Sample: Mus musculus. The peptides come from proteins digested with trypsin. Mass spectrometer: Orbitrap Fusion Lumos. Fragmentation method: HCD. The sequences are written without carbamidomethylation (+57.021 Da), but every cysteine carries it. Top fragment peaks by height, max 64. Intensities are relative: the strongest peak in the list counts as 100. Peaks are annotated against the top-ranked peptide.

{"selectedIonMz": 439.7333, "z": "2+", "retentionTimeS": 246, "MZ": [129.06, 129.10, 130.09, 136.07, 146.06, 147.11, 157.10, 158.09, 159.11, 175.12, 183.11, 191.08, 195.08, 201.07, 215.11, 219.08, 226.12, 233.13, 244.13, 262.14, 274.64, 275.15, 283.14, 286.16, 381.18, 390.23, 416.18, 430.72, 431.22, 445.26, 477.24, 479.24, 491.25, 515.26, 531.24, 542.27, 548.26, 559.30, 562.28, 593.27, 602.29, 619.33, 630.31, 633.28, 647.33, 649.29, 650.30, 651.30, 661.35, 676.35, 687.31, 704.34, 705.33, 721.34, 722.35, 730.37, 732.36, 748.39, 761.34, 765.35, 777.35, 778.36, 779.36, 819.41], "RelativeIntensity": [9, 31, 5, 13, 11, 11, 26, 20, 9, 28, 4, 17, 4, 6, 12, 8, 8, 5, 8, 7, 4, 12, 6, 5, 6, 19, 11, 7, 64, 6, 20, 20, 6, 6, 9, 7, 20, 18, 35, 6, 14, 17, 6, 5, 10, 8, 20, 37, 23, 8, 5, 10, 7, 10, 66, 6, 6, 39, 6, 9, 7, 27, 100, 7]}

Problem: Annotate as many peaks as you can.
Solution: 175.12: y(1) +R, 445.26: y(5), 559.30: y(6) +N, 722.35: y(7) +Y, 548.26: b(5), 274.64: b(5)²⁺, 647.33: b(6) +V, 704.34: b(7) +G, 158.09: y(1)-NH3, 215.11: y(2)-NH3, 542.27: y(6)-NH3, 705.33: y(7)-NH3, 531.24: b(5)-NH3, 687.31: b(7)-NH3, 619.33: a(6), 676.35: a(7), 430.72: parent-H2O²⁺, 431.22: parent-NH3²⁺, 136.07: imm(Y)

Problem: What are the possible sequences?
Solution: RYNGGVGR
How sure: 0.99
Competing matches: none

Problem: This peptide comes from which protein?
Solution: Large ribosomal subunit protein uL22 (Rpl17, Q9CPR4), residues 62 to 69.

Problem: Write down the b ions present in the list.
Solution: b5, b6 and b7.